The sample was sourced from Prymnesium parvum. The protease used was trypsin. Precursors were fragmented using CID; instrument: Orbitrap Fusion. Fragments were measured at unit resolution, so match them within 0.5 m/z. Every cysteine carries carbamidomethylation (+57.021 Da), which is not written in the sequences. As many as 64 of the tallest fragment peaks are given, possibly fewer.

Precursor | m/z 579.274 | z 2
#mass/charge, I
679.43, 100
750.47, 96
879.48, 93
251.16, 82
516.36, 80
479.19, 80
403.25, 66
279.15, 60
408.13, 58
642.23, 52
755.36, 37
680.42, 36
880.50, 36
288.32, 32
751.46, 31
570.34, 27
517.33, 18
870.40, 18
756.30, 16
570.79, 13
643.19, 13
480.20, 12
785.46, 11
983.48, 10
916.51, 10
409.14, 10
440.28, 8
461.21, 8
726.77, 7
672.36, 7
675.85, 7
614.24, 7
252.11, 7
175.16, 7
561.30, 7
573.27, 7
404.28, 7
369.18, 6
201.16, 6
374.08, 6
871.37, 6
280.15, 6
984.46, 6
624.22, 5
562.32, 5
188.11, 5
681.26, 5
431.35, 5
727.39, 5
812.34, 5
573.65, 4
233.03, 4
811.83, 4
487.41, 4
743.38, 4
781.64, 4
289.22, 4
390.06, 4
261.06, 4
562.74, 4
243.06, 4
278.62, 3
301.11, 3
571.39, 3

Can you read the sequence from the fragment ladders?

The precursor sits at m/z 579.274 with charge 2+, so the neutral mass is 1156.533 Da.

Series: y; read from: C-terminus; start: water plus a proton (19.018):
y1 175.16: +156.14 = R
y2 288.32: +113.16 = L/I
y3 403.25: +114.93 = D
y4 516.36: +113.11 = L/I
y5 679.43: +163.07 = Y
y6 750.47: +71.04 = A
y7 879.48: +129.01 = E
Last y ion to whole peptide (MH+): 278.06 = a gap (could be D + Y, or F + M, or M + M(+15.99), in either order)

b-ion series, N-terminus onward, starting at 1.007 (a proton):
b2 279.15: +278.14 = a gap (could be D + Y, or F + M, or M + M(+15.99), in either order)
b3 408.13: +128.98 = E
b4 479.19: +71.06 = A
b5 642.23: +163.04 = Y
b6 755.36: +113.13 = L/I
b7 870.40: +115.04 = D
b8 983.48: +113.08 = L/I
Subtract the last b ion from the whole peptide (MH+, less water): 156.05 = R

Reading, N- to C-terminus: [gap 278.14]EAYLDLR (unresolved stretches are given as masses). L is written for L/I.

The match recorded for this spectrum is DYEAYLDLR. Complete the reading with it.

278.14 = DY (calculated 278.090)
Its calculated mass is 1156.540 Da, and the precursor gives 1156.533.

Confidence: 0.99
Peak identities: y1 = 175.16, a2 = 251.16, b2-H2O = 261.06, b2 = 279.15, y2 = 288.32, y3 = 403.25, y3 iso1 = 404.28, b3 = 408.13, b3 iso1 = 409.14, y7++ = 440.28, b4-H2O = 461.21, b4 = 479.19, b4 iso1 = 480.20, y4 = 516.36, y4 iso1 = 517.33, precursor-H2O++ = 570.34, a5 = 614.24, b5-H2O = 624.22, b5 = 642.23, b5 iso1 = 643.19, y5 = 679.43, y5 iso1 = 680.42, a6 = 727.39, y6 = 750.47, y6 iso1 = 751.46, b6 = 755.36, b6 iso1 = 756.30, b7 = 870.40, b7 iso1 = 871.37, y7 = 879.48, y7 iso1 = 880.50, b8 = 983.48, b8 iso1 = 984.46